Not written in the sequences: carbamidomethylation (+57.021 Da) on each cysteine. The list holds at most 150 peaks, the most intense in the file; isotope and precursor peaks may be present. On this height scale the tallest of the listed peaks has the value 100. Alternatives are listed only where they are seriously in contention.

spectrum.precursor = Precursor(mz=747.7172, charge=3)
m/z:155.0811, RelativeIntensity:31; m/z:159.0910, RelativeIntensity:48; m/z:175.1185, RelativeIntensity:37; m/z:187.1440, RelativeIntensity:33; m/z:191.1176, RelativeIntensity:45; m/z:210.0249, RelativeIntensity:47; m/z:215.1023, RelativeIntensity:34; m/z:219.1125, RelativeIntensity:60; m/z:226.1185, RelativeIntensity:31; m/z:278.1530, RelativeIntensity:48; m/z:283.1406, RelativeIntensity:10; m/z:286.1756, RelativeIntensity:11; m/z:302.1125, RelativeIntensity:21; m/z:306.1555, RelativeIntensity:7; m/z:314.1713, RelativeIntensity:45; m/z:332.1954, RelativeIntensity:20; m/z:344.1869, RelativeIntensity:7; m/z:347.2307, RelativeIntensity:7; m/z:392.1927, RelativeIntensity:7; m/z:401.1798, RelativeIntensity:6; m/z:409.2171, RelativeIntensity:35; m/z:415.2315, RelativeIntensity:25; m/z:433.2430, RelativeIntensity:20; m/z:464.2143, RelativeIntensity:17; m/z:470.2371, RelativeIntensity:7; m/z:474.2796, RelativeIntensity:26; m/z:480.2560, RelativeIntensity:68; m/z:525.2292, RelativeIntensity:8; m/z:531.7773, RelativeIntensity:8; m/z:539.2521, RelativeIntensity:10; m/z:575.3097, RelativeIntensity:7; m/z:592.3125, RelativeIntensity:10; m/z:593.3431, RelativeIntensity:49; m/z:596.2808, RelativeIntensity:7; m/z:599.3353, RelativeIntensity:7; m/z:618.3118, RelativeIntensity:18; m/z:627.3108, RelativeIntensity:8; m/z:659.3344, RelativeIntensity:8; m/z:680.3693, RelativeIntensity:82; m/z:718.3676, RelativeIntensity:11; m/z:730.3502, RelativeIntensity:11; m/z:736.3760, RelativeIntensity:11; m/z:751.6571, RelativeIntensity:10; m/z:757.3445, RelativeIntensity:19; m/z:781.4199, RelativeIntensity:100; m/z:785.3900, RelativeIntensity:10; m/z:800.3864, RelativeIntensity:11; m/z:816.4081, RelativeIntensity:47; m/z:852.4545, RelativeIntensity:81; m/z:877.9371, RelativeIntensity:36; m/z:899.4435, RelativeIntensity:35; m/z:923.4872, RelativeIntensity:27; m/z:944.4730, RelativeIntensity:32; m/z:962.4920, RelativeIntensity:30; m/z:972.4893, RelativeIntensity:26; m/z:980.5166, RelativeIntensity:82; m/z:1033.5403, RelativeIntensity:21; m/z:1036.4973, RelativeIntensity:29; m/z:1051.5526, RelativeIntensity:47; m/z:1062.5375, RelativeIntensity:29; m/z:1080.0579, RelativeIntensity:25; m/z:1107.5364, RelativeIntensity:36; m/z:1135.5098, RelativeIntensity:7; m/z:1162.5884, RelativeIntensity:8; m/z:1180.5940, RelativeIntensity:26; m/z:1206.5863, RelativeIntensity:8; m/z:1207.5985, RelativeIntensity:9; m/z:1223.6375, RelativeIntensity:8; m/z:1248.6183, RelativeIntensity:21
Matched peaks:
ion	m/z
y1 +R	175.1185
y3 +FS	409.2171
y4 +A	480.2560
y5 +L	593.3431
y6 +S	680.3693
y7 +T	781.4199
y8 +A	852.4545
y9 +A	923.4872
y10 +G	980.5166
y11 +A	1051.5526
y12 +E	1180.5940
b2 +AF	219.1125
b3 +L	332.1954
b4 +T	433.2430
b9	962.4920
y3-NH3	392.1927
y11-H2O	1033.5403
y12-H2O	1162.5884
b4-H2O	415.2315
b9-H2O	944.4730
a2	191.1176
Leading candidate: AFLTLTEEGVEAGAATSLAFSR
Estimated confidence: secure, 99%
Not ruled out: none
PTMs: none
Chemical formula: C99H157N25O34
Monoisotopic mass: 2240.1325 Da
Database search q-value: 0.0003

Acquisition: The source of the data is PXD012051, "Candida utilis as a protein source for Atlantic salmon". Taxonomy: Salmo salar. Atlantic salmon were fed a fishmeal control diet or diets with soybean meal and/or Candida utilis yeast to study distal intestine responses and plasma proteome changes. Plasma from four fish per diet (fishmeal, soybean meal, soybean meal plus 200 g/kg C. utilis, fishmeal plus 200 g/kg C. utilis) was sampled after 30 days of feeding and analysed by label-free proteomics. Experimental condition: material: blood plasma. The peptides result from digestion with trypsin. The instrument in this experiment was Q Exactive.